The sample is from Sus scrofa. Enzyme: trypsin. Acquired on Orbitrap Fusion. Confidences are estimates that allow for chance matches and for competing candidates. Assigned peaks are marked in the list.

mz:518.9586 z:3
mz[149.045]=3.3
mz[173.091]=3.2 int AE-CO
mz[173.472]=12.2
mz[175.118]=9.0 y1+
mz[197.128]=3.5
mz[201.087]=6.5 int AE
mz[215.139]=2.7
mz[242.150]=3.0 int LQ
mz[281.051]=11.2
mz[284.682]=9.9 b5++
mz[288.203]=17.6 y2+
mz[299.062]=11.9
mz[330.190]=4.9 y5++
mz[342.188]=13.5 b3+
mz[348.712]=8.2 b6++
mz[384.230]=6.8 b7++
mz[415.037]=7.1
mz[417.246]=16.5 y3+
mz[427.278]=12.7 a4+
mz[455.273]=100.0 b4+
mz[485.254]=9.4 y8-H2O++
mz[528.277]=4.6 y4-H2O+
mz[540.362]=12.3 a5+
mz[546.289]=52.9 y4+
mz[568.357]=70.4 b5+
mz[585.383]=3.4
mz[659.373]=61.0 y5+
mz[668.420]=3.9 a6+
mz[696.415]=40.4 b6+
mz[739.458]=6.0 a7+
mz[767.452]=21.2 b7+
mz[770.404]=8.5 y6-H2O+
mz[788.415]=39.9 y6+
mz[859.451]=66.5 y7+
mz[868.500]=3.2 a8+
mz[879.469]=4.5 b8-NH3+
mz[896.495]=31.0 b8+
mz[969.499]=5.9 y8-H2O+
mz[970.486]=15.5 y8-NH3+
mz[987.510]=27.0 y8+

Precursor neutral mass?
It is 1553.854 Da, since (m/z − 1.00728) × 3 gives that value.

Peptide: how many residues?
13 amino acid residues.

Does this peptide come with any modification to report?
Nope.

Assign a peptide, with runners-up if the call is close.
RANLLQAEIEELR (99%)

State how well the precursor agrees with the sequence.
The mass error is +0.9 ppm, as the calculated m/z is 518.9581.